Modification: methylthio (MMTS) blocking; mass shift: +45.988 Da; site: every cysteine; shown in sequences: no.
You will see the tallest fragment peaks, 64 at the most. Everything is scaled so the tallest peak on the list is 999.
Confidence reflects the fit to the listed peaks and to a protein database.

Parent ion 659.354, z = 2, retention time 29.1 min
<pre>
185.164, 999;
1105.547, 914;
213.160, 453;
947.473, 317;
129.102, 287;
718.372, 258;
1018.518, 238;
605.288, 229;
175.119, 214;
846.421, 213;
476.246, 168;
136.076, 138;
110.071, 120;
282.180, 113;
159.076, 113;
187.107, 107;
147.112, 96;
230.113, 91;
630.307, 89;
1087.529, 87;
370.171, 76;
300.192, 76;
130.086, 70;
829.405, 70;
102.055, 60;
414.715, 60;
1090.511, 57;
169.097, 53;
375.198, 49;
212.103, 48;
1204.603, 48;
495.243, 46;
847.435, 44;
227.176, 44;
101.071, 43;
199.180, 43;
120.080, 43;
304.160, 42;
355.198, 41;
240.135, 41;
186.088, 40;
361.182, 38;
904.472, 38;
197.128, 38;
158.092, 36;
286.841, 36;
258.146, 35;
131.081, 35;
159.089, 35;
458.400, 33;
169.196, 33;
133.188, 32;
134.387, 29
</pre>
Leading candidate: IVSATQLETAER
Certainty: 99%
Modifications: none
Chemical formula: C55H96N16O21
Cleavages seen: 11 of 11
From protein: Titin (LOC103518851, A0A3Q0JD23)
Protein positions: 6166-6177
Species: Diaphorina citri
Observed mass: 1316.693 Da
Ion assignments: 175.12 y1 +R, 304.16 y2 +E, 375.20 y3 +A, 476.25 y4 +T, 605.29 y5 +E, 718.37 y6 +L, 846.42 y7 +Q, 947.47 y8 +T, 1018.52 y9 +A, 1105.55 y10 +S, 1204.60 y11 +V, 213.16 b2 +IV, 300.19 b3 +S, 158.09 y1-NH3, 829.41 y7-NH3, 414.72 y7-H2O^2+, 1087.53 y10-H2O, 282.18 b3-H2O, 185.16 a2, 131.08 int(SA-CO), 159.08 int(SA), 169.10 int(VS-H2O), 187.11 int(VS), 212.10 int(TQ-H2O), 230.11 int(TQ), 240.14 int(VSA-H2O), 258.15 int(VSA), 101.07 imm(Q), 102.06 imm(E)

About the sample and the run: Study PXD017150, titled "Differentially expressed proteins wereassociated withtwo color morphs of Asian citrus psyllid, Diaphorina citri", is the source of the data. Source species: Diaphorina citri. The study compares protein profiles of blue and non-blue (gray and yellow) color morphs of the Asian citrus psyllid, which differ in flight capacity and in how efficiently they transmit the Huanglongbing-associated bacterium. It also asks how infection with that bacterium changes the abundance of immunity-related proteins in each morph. Digested with trypsin. Acquisition instrument: Q Exactive.